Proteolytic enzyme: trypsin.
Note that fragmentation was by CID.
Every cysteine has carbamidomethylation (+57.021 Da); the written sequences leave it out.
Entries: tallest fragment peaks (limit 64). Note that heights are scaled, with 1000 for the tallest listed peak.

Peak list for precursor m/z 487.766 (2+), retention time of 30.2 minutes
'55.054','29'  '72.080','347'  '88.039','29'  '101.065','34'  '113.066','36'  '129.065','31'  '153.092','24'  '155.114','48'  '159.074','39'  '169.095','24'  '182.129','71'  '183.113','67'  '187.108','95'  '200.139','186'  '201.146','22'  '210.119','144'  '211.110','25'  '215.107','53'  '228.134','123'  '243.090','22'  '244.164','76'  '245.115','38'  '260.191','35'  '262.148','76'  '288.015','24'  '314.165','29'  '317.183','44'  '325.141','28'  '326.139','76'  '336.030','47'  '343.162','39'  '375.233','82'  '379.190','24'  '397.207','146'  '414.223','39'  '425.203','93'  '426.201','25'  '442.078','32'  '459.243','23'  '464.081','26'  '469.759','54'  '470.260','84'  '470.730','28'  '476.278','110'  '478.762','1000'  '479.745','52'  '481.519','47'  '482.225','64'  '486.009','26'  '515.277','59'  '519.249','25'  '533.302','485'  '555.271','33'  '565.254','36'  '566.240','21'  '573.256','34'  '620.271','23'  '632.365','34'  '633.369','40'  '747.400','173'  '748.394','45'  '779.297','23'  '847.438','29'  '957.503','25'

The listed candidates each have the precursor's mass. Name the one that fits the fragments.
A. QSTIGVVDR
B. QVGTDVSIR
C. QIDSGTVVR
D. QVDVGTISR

Answer D: QVDVGTISR.

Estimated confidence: 0.99
Fragment matches: 72.08: imm(V), 88.04: imm(D), 159.07: internal GT, 200.14: a2, 210.12: b2-H2O, 211.11: b2-NH3, 228.13: b2, 262.15: y2, 326.14: b3-NH3, 343.16: b3, 375.23: y3, 425.20: b4-NH3, 476.28: y4, 478.76: p-H2O++, 482.23: b5-NH3, 533.30: y5, 632.37: y6, 747.40: y7